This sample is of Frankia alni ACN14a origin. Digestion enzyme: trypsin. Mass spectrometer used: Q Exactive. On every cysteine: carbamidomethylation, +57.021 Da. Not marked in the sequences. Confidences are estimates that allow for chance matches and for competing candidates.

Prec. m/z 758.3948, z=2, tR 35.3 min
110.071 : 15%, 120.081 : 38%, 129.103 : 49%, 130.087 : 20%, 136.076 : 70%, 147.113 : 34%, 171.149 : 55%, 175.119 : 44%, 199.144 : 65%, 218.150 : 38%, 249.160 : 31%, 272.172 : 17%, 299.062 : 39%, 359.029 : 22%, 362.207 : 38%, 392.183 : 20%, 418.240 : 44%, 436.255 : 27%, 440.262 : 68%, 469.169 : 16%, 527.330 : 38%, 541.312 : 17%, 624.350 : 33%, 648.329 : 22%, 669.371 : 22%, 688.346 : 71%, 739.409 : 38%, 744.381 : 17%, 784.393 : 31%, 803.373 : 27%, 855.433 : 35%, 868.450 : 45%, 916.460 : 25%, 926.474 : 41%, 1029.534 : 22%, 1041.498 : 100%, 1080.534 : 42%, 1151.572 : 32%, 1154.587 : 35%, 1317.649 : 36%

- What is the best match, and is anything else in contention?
  RLTGVPDEPDAFAK [0.98]

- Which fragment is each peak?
  120.081,F immonium
129.103,y1-H2O
130.087,y1-NH3
147.113,y1
218.150,y2
436.255,y4
527.330,b5
648.329,y6
739.409,b7
868.450,b8
1080.534,b10
1151.572,b11
Further peaks fit a co-eluting peptide: VVYIDAADQTPPAR/2 at m/z 758.39, with y1 175.119, b2 199.144, b3 362.207, y4 440.262, y5 541.312, y6 669.371, y7 784.393, y8 855.433, y9 926.474, y10 1041.498, y11 1154.587, y12 1317.649